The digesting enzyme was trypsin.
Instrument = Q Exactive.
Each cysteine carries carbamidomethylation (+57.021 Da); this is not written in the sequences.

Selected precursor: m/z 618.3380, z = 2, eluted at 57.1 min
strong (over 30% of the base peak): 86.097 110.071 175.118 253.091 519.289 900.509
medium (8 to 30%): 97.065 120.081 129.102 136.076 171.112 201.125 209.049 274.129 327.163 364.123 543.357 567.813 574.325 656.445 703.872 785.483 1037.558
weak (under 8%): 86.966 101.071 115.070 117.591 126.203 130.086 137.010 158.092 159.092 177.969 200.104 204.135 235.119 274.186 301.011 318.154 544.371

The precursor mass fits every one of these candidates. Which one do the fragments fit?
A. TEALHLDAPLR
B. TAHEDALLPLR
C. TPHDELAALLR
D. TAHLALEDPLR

Option C. Matched b and y ions by option: 2 for A, 2 for B, 8 for C and 2 for D.

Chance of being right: 0.99
Fragment ions: 86.097 is immonium L/I, 110.071 is immonium H, 158.092 is y1-NH3, 171.112 is a2, 175.118 is y1, 235.119 is int(PH), 253.091 is int(HD), 318.154 is b3-H2O, 519.289 is y9++, 543.357 is y5, 567.813 is y10++, 656.445 is y6, 785.483 is y7, 900.509 is y8, 1037.558 is y9